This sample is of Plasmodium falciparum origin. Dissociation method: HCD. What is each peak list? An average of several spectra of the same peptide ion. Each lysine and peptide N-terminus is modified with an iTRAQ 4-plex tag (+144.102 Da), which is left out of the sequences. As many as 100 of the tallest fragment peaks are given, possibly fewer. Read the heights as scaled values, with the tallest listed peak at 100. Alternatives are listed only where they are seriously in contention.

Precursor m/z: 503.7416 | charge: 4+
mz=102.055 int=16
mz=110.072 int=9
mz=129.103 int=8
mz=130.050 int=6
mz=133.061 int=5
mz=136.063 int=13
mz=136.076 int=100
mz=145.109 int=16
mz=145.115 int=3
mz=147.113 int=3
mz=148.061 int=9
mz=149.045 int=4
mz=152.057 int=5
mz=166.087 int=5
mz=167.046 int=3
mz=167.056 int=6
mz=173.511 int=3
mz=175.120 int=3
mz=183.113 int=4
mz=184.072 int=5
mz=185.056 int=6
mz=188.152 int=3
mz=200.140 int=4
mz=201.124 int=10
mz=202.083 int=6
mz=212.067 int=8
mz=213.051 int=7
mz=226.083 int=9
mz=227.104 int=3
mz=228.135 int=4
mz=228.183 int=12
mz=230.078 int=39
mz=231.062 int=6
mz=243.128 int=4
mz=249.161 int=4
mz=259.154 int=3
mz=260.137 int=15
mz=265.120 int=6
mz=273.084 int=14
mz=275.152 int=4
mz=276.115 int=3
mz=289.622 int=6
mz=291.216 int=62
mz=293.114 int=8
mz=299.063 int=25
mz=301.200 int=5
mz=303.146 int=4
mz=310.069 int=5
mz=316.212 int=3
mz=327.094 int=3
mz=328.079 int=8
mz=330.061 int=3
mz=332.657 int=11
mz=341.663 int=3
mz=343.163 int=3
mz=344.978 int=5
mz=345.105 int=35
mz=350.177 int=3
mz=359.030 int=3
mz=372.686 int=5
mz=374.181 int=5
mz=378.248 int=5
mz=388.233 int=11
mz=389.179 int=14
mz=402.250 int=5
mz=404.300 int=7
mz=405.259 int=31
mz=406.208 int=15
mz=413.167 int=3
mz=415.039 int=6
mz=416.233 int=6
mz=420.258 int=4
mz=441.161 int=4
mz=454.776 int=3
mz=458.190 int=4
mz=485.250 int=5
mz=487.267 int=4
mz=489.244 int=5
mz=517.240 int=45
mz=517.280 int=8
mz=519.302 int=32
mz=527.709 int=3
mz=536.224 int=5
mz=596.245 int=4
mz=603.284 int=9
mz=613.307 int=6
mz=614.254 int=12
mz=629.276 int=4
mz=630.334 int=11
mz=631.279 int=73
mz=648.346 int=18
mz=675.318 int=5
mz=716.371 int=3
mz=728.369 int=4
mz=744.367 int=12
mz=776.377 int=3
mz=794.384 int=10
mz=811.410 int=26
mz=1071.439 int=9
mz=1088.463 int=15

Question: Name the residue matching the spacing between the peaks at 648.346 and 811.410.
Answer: Gap: 163.064 | Match: tyrosine (Y) | Residue mass: 163.063

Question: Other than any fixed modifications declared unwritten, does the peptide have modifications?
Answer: No, none to report.

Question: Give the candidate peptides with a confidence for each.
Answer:
  DEQNINDDIYENNK (prob. 99%)

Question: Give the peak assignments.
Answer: {"102.055": "immonium E", "136.076": "immonium Y", "145.109": "whole tag", "200.140": "internal NI-CO", "202.083": "internal ND-CO", "228.135": "internal NI", "230.078": "internal ND", "231.062": "internal DD", "260.137": "b1", "265.120": "internal YE-CO", "291.216": "y1", "293.114": "internal YE", "343.163": "internal IND", "345.105": "internal NDD", "388.233": "y2-NH3", "389.179": "b2", "405.259": "y2", "406.208": "y5++", "458.190": "internal INDD", "489.244": "a3", "517.240": "b3", "519.302": "y3", "603.284": "a4", "614.254": "b4-NH3", "630.334": "y4-H2O", "631.279": "b4", "648.346": "y4", "716.371": "a5", "744.367": "b5", "794.384": "y5-NH3", "811.410": "y5", "1071.439": "b8-NH3", "1088.463": "b8"}

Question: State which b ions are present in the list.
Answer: b1, b2, b3, b4, b5 and b8.

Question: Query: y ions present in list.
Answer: y1, y2, y3, y4 and y5.

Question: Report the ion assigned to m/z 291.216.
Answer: m/z 291.216 corresponds to y1, i.e. the last residue (K), charge 1+.